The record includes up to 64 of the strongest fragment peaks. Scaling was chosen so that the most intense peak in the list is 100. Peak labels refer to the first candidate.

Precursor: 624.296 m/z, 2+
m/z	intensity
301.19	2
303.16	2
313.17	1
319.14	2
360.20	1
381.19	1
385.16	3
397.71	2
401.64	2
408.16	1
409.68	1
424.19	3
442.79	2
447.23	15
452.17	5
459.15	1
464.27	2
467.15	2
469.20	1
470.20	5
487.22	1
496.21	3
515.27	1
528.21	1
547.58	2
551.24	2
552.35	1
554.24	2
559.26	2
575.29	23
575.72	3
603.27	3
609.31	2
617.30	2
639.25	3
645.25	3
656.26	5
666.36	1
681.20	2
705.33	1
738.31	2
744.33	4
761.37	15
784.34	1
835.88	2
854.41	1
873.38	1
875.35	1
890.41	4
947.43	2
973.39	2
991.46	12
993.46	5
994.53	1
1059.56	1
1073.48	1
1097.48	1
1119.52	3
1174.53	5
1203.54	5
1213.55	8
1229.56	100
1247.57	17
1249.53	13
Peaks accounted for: y3 360.20, y6^2 381.19, y4 447.23, b4-18 469.20, b4-17 470.20, b4 487.22, y5 575.29, b5-17 656.26, y6-17 744.33, y6 761.37, b6-17 784.34, y7-17 873.38, y7 890.41, y8 991.46, b9 1073.48, y9 1119.52
Best candidate: QQTEWQSGQR 90%
Modified residues: none
Chemical formula: C51H78N18O19
Intensity explained: 29%
Bond coverage: 8 of 9
From protein: Apolipoprotein E (APOE, P02649)
Location: 34-43
Taxon: Homo sapiens
Precursor neutral mass: 1246.577 Da
Order taken from the database: G8-Q9

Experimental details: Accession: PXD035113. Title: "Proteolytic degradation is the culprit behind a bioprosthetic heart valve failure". The sample was obtained from Homo sapiens. Digestion: trypsin. MS used: maXis.